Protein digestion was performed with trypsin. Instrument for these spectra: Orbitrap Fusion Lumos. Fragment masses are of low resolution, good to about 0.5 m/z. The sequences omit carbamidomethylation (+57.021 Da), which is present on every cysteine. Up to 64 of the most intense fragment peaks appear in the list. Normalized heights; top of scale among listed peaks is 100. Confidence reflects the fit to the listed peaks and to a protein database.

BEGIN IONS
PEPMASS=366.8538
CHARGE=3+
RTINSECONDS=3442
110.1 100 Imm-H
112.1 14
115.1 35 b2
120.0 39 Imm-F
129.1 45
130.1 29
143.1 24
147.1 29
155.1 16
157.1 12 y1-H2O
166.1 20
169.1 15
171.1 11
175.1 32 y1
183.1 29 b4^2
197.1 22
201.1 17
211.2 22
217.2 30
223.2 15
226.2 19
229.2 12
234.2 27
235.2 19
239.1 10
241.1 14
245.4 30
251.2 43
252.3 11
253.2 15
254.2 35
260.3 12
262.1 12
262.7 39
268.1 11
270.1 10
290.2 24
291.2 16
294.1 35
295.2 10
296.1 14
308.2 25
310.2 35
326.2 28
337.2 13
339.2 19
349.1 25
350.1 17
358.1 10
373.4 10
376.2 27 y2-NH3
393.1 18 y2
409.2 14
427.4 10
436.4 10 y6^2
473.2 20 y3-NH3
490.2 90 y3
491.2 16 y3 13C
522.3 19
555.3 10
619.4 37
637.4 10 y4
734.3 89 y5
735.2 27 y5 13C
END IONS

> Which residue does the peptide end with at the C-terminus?
Arginine [R].

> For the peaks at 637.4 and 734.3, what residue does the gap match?
Observed 96.9, residue mass 97.1, matched to proline (P).

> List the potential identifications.
1) GGLHPFPW[+31.9898]R	probable, 90%

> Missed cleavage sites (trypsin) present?
No site was missed.

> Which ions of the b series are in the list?
b2 and b4.